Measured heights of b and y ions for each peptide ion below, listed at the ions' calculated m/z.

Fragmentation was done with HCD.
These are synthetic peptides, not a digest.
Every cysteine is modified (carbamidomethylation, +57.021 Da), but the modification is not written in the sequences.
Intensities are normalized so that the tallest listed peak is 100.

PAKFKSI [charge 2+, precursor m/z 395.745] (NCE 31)
132.102,42 "y_1" | 169.097,53 "b_2" | 219.134,51 "y_2" | 286.681,35 "b_5^2" | 297.192,32 "b_3"
311.700,6 "y_5^2" | 330.197,27 "b_6^2" | 347.229,60 "y_3" | 444.261,60 "b_4" | 494.297,48 "y_4"
572.355,23 "b_5" | 622.392,81 "y_5" | 693.429,100 "y_6"

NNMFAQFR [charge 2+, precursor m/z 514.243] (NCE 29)
175.119,8 "y_1" | 229.093,57 "b_2" | 322.187,12 "y_2" | 334.679,1 "y_5^2" | 360.134,20 "b_3"
450.246,18 "y_3" | 521.283,76 "y_4" | 668.352,100 "y_5" | 799.392,56 "y_6" | 913.435,4 "y_7"

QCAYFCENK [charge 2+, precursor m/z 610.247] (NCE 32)
147.113,16 "y_1" | 261.156,53 "y_2" | 289.096,21 "b_2" | 349.152,2 "y_5^2" | 360.134,11 "b_3"
390.198,20 "y_3" | 430.684,4 "y_6^2" | 523.197,4 "b_4" | 550.229,72 "y_4" | 670.265,2 "b_5"
697.297,100 "y_5" | 860.361,52 "y_6" | 931.398,56 "y_7" | 1073.381,2 "b_8" | 1091.428,9 "y_8"

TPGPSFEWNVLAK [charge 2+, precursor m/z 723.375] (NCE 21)
147.113,9 "y_1" | 199.108,13 "b_2" | 218.150,14 "y_2" | 256.129,7 "b_3" | 331.234,8 "y_3"
544.345,5 "y_5" | 587.282,2 "b_6" | 595.814,14 "y_10^2" | 624.325,100 "y_11^2" | 672.851,55 "y_12^2"
716.325,4 "b_7" | 730.425,13 "y_6" | 859.467,10 "y_7" | 902.404,2 "b_8" | 1006.536,6 "y_8"
1016.447,4 "b_9" | 1093.568,5 "y_9" | 1115.516,11 "b_10" | 1190.620,8 "y_10" | 1228.600,7 "b_11"
1247.642,19 "y_11" | 1299.637,7 "b_12"

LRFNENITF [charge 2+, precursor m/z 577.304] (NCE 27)
166.086,40 "y_1" | 267.134,74 "y_2" | 270.192,3 "b_2" | 330.677,2 "b_5^2" | 380.218,1 "y_3"
387.698,19 "b_6^2" | 444.240,10 "b_7^2" | 494.764,39 "b_8^2" | 531.304,3 "b_4" | 660.346,11 "b_5"
774.389,64 "b_6" | 887.473,100 "b_7" | 988.521,29 "b_8"

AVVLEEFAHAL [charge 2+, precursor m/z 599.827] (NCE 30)
132.102,2 "y_1" | 171.113,100 "b_2" | 203.139,3 "y_2" | 270.181,76 "b_3" | 340.198,45 "y_3"
383.265,8 "b_4" | 408.698,2 "y_7^2" | 411.235,18 "y_4" | 465.240,6 "y_8^2" | 512.308,3 "b_5"
514.774,4 "y_9^2" | 558.303,20 "y_5" | 687.346,32 "y_6" | 816.389,79 "y_7" | 929.473,75 "y_8"
996.515,1 "b_9" | 1028.541,43 "y_9" | 1127.609,1 "y_10"

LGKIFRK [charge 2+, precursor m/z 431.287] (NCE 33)
147.113,15 "y_1" | 171.113,7 "b_2" | 282.187,4 "y_4^2" | 299.208,8 "b_3" | 303.214,5 "y_2"
346.234,19 "y_5^2" | 358.234,3 "b_6^2" | 374.745,51 "y_6^2" | 412.292,9 "b_4" | 450.282,47 "y_3"
563.366,100 "y_4" | 691.461,17 "y_5" | 748.483,58 "y_6"

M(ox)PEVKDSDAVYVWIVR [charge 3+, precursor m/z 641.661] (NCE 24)
175.119,5 "y_1" | 245.095,3 "b_2" | 274.187,7 "y_2" | 287.179,4 "y_4^2" | 336.713,9 "y_5^2"
374.138,2 "b_3" | 387.271,19 "y_3" | 418.245,18 "y_6^2" | 459.697,6 "b_8^2" | 467.779,2 "y_7^2"
473.206,5 "b_4" | 495.216,30 "b_9^2" | 544.750,51 "b_10^2" | 573.351,100 "y_4" | 601.301,1 "b_5"
626.282,51 "b_11^2" | 672.419,60 "y_5" | 675.816,21 "b_12^2" | 716.328,2 "b_6" | 725.888,2 "y_12^2"
768.856,5 "b_13^2" | 775.422,2 "y_13^2" | 803.360,2 "b_7" | 825.398,2 "b_14^2" | 835.482,78 "y_6"
839.944,3 "y_14^2" | 888.470,6 "y_15^2" | 918.387,4 "b_8" | 934.551,8 "y_7" | 989.424,22 "b_9"
1005.588,3 "y_8" | 1088.493,23 "b_10" | 1251.556,7 "b_11" | 1350.625,2 "b_12"

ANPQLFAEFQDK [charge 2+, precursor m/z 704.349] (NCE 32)
147.113,11 "y_1" | 186.087,24 "b_2" | 262.140,20 "y_2" | 283.140,5 "b_3" | 390.198,13 "y_3"
411.199,5 "b_4" | 442.711,2 "y_7^2" | 524.283,6 "b_5" | 537.267,30 "y_4" | 563.282,2 "y_9^2"
611.809,100 "y_10^2" | 666.309,19 "y_5" | 671.351,2 "b_6" | 737.346,45 "y_6" | 884.415,81 "y_7"
997.499,75 "y_8" | 1125.557,14 "y_9" | 1222.610,25 "y_10" | 1261.585,2 "b_11"

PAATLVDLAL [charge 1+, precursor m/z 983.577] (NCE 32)
169.097,21 "b_2" | 203.139,2 "y_2" | 240.134,66 "b_3" | 341.182,78 "b_4" | 454.266,91 "b_5"
553.334,44 "b_6" | 668.361,100 "b_7" | 781.445,22 "b_8" | 852.483,12 "b_9"